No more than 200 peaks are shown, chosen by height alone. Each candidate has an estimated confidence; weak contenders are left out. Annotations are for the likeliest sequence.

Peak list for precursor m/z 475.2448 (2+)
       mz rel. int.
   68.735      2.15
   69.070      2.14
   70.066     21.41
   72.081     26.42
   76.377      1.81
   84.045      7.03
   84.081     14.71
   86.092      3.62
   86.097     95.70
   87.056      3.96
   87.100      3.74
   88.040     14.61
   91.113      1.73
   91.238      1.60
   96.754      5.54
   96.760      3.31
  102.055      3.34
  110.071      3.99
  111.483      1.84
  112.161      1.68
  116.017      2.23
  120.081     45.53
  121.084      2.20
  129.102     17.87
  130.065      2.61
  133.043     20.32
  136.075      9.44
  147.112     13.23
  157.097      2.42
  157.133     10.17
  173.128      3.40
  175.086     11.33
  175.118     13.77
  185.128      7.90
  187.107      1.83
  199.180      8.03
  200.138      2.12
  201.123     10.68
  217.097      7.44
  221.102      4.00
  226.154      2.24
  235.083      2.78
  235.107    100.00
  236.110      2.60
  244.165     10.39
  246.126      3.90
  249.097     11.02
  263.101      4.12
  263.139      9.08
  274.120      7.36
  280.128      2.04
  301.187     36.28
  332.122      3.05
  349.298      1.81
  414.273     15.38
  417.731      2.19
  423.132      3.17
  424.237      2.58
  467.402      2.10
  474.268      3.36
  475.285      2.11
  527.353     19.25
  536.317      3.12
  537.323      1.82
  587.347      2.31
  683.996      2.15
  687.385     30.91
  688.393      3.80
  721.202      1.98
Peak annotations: 235.107 (a2), 86.097 (imm L/I), 120.081 (imm F), 301.187 (y3), 687.385 (y6), 70.066 (imm P), 133.043 (imm C(cam)), 527.353 (y5), 129.102 (y1-H2O), 414.273 (y4), 84.081 (imm K-NH3), 88.040 (a1), 147.112 (y1), 244.165 (y2), 274.120 (internal C(+57.02)L), 263.101 (b2), 246.126 (internal C(+57.02)L-CO), 688.393 (y6 isotope), 87.100 (imm L/I isotope), 423.132 (b3), 236.110 (a2 isotope), 226.154 (y2-H2O), 121.084 (imm F isotope), 417.731 (y7 2+)
Peptide: DFC(+57.02)LIGPK
Reliability: very high, 99%
Mods: carbamidomethylation on C3
Formula: C43H68N10O12S
Share of listed intensity explained: 69%
Bond coverage: 7 of 7
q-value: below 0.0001
Protein: von Willebrand factor A domain-containing protein 8 (TRIADDRAFT_52086, B3RLQ7)
Precursor neutral mass: 948.475 Da
Residues whose order the peaks leave open: none

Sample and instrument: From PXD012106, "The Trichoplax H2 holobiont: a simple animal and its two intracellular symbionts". Species of origin: Trichoplax sp. H2. Sample details: material: whole animals. The digesting enzyme was trypsin. Instrument: Q Exactive (fragmentation by HCD).